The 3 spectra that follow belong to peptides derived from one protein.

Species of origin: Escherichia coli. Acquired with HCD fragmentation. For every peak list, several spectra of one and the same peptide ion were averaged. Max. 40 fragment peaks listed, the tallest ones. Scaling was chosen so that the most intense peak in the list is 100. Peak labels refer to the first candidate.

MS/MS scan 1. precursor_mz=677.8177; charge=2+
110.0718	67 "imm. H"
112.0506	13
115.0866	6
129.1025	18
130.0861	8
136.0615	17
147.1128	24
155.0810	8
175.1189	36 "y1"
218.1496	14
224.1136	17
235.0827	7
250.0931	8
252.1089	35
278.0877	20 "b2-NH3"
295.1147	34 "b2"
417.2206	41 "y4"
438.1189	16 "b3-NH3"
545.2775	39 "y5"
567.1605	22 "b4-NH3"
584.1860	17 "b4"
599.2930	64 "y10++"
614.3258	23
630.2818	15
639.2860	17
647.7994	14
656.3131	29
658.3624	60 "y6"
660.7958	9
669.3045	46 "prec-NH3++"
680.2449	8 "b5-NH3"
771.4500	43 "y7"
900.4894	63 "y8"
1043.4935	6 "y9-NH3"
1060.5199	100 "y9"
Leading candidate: [+43.0058]-NHC[+57.0215]EILQGNAR, probability 99%

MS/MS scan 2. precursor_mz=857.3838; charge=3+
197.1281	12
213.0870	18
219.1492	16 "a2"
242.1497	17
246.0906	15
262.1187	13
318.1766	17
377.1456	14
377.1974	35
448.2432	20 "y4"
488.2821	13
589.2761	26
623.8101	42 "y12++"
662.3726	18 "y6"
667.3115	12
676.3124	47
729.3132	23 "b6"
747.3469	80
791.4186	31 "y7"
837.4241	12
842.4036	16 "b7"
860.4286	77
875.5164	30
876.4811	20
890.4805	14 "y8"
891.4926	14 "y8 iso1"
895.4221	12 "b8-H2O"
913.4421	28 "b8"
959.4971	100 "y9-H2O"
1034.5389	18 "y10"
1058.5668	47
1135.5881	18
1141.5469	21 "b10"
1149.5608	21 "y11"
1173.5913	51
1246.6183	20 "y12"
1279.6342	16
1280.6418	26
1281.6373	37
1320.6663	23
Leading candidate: FVDEHTLALDC[+79.9663]PDGSVETLTAEK, probability 99%

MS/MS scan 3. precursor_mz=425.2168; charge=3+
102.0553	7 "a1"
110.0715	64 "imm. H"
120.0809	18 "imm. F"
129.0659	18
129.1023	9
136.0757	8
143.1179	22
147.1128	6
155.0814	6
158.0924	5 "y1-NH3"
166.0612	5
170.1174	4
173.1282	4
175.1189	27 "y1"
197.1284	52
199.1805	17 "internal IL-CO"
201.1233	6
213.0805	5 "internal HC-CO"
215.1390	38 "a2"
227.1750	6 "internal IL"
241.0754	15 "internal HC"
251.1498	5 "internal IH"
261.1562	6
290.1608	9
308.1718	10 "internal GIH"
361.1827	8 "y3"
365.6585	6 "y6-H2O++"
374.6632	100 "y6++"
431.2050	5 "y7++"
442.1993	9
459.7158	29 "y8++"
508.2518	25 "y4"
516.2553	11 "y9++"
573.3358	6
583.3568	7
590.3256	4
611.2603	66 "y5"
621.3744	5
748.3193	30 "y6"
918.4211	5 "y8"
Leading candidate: EILGIHCFGER, probability 99%

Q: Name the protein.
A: Soluble pyridine nucleotide transhydrogenase (sthA, P27306).

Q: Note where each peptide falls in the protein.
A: NHCEILQGNAR (108-118), FVDEHTLALDCPDGSVETLTAEK (119-141), EILGIHCFGER (406-416).

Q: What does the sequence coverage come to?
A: 45 of 466 residues, which is 10%.